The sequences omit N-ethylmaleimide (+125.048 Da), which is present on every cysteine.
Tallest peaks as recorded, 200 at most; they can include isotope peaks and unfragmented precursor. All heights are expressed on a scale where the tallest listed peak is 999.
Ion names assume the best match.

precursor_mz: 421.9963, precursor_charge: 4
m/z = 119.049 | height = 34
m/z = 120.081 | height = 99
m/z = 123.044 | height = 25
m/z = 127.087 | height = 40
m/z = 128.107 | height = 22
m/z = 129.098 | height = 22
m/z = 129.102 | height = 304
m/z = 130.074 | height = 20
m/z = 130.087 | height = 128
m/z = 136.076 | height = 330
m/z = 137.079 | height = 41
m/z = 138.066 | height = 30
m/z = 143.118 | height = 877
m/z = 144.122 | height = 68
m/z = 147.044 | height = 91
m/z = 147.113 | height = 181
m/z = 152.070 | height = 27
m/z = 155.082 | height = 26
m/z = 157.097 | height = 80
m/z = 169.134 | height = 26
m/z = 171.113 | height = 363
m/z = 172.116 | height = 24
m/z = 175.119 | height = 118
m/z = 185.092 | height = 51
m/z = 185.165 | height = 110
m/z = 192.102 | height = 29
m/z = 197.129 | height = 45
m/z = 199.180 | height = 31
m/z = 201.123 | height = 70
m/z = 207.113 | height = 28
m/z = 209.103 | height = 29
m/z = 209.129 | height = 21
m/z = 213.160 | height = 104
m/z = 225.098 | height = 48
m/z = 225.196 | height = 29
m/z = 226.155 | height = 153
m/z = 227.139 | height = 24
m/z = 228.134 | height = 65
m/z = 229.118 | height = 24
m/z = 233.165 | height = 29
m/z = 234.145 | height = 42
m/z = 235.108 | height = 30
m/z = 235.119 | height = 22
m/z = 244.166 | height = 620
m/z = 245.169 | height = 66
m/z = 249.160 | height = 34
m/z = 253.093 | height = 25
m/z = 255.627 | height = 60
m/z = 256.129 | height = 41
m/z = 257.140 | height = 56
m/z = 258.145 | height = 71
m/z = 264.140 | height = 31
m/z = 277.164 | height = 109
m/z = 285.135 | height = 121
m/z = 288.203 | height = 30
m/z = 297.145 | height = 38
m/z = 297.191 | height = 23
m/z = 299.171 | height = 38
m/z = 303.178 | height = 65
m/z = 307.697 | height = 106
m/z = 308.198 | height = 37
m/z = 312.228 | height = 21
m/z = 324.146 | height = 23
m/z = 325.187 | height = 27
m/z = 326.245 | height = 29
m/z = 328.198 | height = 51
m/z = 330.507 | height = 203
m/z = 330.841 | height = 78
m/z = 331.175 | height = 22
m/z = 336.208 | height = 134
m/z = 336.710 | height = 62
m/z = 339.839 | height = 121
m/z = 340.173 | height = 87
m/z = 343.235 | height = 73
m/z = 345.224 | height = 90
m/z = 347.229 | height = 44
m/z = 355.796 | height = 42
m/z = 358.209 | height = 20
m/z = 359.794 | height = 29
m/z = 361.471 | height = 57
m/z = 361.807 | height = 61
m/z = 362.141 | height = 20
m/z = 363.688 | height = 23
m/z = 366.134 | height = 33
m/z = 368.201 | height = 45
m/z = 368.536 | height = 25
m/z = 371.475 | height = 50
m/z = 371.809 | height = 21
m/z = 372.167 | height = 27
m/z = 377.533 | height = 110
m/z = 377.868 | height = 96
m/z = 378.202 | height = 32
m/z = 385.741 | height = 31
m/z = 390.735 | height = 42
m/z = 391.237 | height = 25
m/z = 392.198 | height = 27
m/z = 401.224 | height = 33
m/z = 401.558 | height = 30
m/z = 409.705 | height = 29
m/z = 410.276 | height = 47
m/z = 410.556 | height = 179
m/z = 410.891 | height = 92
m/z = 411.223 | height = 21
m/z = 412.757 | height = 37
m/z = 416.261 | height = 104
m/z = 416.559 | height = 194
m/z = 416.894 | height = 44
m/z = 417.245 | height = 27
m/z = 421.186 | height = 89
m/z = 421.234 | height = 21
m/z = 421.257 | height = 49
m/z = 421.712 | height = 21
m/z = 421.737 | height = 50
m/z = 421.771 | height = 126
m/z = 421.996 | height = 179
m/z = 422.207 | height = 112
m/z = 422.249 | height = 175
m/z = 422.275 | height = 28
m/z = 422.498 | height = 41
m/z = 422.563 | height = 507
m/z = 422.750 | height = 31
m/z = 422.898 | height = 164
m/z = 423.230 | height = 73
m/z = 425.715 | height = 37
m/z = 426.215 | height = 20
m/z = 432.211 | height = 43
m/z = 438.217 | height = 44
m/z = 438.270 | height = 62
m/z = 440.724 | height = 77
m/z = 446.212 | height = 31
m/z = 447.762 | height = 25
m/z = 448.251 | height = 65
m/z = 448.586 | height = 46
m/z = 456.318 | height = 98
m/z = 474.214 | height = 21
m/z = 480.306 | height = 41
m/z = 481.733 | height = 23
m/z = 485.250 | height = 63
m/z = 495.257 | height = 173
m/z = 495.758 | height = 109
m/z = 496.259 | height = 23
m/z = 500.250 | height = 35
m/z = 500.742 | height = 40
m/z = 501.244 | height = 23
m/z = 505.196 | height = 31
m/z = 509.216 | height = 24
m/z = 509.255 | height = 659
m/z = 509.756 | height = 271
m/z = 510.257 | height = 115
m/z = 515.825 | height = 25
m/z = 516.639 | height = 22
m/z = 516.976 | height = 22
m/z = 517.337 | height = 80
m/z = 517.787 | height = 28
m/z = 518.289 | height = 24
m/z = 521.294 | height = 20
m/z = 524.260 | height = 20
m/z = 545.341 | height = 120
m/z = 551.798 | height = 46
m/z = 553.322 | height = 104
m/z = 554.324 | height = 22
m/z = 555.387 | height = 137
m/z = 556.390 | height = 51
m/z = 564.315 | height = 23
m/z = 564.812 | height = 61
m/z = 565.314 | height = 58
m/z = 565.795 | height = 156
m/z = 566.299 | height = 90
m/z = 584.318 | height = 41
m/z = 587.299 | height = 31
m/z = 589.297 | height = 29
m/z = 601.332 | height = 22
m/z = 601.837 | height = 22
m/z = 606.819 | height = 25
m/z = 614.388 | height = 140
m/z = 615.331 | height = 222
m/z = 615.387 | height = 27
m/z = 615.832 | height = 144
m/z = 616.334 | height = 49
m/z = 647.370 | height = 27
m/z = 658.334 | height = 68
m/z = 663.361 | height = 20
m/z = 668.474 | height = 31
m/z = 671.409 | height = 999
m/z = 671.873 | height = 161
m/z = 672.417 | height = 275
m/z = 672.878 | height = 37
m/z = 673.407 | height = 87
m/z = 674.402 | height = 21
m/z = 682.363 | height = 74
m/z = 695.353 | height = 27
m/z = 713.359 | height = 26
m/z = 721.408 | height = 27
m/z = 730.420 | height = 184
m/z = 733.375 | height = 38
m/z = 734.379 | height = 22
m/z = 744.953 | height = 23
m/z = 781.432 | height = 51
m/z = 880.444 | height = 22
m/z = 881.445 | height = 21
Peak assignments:
| m/z | ion |
|---|---|
| 120.081 | immonium F |
| 129.102 | y1-H2O |
| 130.087 | y1-NH3 |
| 147.113 | y1 |
| 226.155 | y2-H2O |
| 227.139 | y2-NH3 |
| 244.166 | y2 |
| 245.169 | y2 iso1 |
| 255.627 | b4-NH3++ |
| 256.129 | b4-NH3++ iso1 |
| 257.140 | a2 |
| 264.140 | b4++ |
| 285.135 | b2 |
| 312.228 | VIV internal |
| 326.245 | IVI internal |
| 339.839 | b9+++ |
| 340.173 | b9+++ iso1 |
| 343.235 | y3 |
| 363.688 | b6++ |
| 377.533 | b10+++ |
| 377.868 | b10+++ iso1 |
| 378.202 | b10+++ iso2 |
| 392.198 | b7++ |
| 410.556 | b11+++ |
| 410.891 | b11+++ iso1 |
| 411.223 | b11+++ iso2 |
| 421.996 | precursor++++ |
| 422.249 | precursor++++ iso1 |
| 422.498 | precursor++++ iso2 |
| 422.750 | precursor++++ iso3 |
| 432.211 | b8-NH3++ |
| 440.724 | b8++ |
| 448.251 | b12+++ |
| 448.586 | b12+++ iso1 |
| 456.318 | y4 |
| 480.306 | y9++ |
| 500.250 | b9-H2O++ |
| 500.742 | b9-NH3++ |
| 501.244 | b9-NH3++ iso1 |
| 509.255 | b9++ |
| 509.756 | b9++ iso1 |
| 510.257 | b9++ iso2 |
| 515.825 | y10++ |
| 516.639 | y14+++ |
| 516.976 | y14+++ iso1 |
| 555.387 | y5 |
| 556.390 | y5 iso1 |
| 565.795 | b10++ |
| 566.299 | b10++ iso1 |
| 606.819 | b11-NH3++ |
| 615.331 | b11++ |
| 615.832 | b11++ iso1 |
| 616.334 | b11++ iso2 |
| 663.361 | b12-NH3++ |
| 668.474 | y6 |
| 671.873 | b12++ |
| 721.408 | b13++ |
| 880.444 | b8 |
| 881.445 | b8 iso1 |
Proposed sequence: HFKNQAGPHIVIVPK (near certain, 99%)
Theoretical neutral mass: 1683.9573 Da; Error: -0.7 ppm; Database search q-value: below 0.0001; Source protein: Chromatin-remodeling complex ATPase chain Iswi (Iswi, Q24368); Location: 172-186; Species: Drosophila melanogaster; Measured neutral mass: 1683.956 Da; Order not fixed by the main ion series: K3-N4

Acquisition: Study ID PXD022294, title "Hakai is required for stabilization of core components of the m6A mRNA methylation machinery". Derived from Drosophila melanogaster. Experimental condition: strain: S2R+; material: cells; genotype: control knockdown (lacZ dsRNA). The digesting enzyme was trypsin. Tandem mass spectra were obtained on Q Exactive Plus by means of HCD fragmentation.